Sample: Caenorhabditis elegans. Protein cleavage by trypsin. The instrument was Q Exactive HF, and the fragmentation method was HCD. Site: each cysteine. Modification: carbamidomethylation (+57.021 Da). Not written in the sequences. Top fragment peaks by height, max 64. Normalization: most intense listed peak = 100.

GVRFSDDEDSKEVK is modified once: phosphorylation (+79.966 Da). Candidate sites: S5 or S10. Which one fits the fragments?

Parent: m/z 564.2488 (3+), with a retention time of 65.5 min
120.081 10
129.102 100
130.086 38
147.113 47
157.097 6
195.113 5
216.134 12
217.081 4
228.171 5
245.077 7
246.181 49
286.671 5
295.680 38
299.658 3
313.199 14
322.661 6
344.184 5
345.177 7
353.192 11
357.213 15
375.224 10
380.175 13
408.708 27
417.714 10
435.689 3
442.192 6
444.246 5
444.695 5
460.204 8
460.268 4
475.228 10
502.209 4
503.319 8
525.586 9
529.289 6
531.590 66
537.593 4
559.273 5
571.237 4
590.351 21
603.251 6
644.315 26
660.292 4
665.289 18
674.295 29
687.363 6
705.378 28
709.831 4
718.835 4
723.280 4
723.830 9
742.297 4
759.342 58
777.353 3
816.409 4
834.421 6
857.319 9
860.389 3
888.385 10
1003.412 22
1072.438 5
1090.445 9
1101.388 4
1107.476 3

The modification must be on S5, not on S10, to fit y5(2+) at 295.680, y5 at 590.351 and y6 at 705.378. S5 bears the modification, and the peptide is GVRFS[Phospho]DDEDSKEVK.

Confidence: almost certain, 99%
Peaks accounted for: [(147.113, "y1"), (246.181, "y2"), (375.224, "y3"), (503.319, "y4"), (590.351, "y5"), (295.680, "y5(2+)"), (705.378, "y6"), (353.192, "y6(2+)"), (834.421, "y7"), (417.714, "y7(2+)"), (475.228, "y8(2+)"), (157.097, "b2"), (313.199, "b3"), (460.268, "b4"), (742.297, "b6"), (857.319, "b7"), (1101.388, "b9"), (723.280, "b12(2+)"), (130.086, "y1-NH3"), (228.171, "y2-H2O"), (357.213, "y3-H2O"), (286.671, "y5-H2O(2+)"), (687.363, "y6-H2O"), (344.184, "y6-H2O(2+)"), (816.409, "y7-H2O"), (408.708, "y7-H2O(2+)"), (718.835, "y12-H3PO4(2+)"), (529.289, "b5-H3PO4"), (644.315, "b6-H3PO4"), (322.661, "b6-H3PO4(2+)"), (759.342, "b7-H3PO4"), (380.175, "b7-H3PO4(2+)"), (888.385, "b8-H3PO4"), (444.695, "b8-H3PO4(2+)"), (1003.412, "b9-H3PO4"), (502.209, "b9-H3PO4(2+)"), (1090.445, "b10-H3PO4"), (674.295, "b12-H3PO4(2+)"), (723.830, "b13-H3PO4(2+)"), (129.102, "a2"), (531.590, "prec-H3PO4(3+)"), (216.134, "internal-SK"), (217.081, "internal-DE-CO"), (245.077, "internal-DE"), (345.177, "internal-SKE"), (444.246, "internal-SKEV"), (460.204, "internal-EDSK"), (120.081, "imm(F)")]